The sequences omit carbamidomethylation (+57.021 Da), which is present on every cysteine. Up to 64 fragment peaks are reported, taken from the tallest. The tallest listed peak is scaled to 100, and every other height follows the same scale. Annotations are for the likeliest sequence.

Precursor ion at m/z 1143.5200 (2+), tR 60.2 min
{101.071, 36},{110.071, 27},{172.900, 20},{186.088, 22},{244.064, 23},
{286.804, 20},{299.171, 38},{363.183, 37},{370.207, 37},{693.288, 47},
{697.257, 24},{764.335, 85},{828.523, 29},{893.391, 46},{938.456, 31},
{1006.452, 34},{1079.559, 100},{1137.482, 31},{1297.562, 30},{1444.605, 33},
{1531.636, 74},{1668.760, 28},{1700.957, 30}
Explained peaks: 101.071 = immonium Q, 186.088 = internal GQ, 299.171 = b(3), 363.183 = y(3), 370.207 = b(4), 693.288 = y(6), 764.335 = y(7), 893.391 = y(8), 1006.452 = y(9), 1137.482 = y(10), 1444.605 = y(12), 1531.636 = y(13)
Peptide call: LGQAQGSLSFCMLEASQDMGR
P(correct): 99%
Alternatives: nothing close
Precursor error: +0.7 ppm
Explained intensity: 59%
Bonds covered: 10 of 20
Protein match: Endoglin (ENG, P17813)
Observed mass: 2285.025 Da

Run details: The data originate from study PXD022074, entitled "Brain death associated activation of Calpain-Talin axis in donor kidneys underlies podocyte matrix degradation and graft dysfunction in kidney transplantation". The analysed material came from Homo sapiens. Conditions of this sample: run type: fraction series; material: kidney cortex biopsy, pooled; fraction: gel slice 08. Digested with trypsin. Note that the instrument was Q Exactive HF.